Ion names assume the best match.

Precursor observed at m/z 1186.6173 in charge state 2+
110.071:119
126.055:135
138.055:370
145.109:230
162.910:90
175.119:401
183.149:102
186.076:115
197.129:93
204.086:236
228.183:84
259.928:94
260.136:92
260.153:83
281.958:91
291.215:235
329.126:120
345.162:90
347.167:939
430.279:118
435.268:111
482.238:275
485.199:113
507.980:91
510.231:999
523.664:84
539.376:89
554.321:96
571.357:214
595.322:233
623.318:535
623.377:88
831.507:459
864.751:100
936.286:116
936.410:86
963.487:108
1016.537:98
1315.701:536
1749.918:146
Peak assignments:
- 175.119: y1
- 571.357: y5
- 831.507: y7
- 1315.701: y12
- 1749.918: y16
- 347.167: b2
- 510.231: b3
- 623.318: b4
- 1016.537: y9-17
- 482.238: a3
- 595.322: a4
- 197.129: PV internal
- 485.199: PQGSD internal
- 110.071: H immonium
- 145.109: intact tag
Top hit: (itraq4)-SDYLPVTHPQGSDFLPVLSR (confidence 90%)
Modified residues: an iTRAQ 4-plex tag on the N-terminus
Elemental formula: C105[13C]3H166N27[15N]O32
Calculated monoisotopic mass: 2371.2294 Da
Error: -3.9 ppm
Share of listed intensity explained: 64%
Backbone bonds with an ion: 7 of 19
Source protein: Stabilizer of axonemal microtubules 4 (Saxo4, Q148A4)
Protein positions: 240-259
Taxon: Mus musculus
Order taken from the database: S1-D2, P5-H8, P9-D13, F14-L15, P16-S19

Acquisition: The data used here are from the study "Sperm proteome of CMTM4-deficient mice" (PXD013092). The specimen is from Mus musculus. Conditions of this sample: material: sperm; itraq mix: Cmtm4 knockout and wild type. Digestion was done with trypsin. The data come from Q Exactive.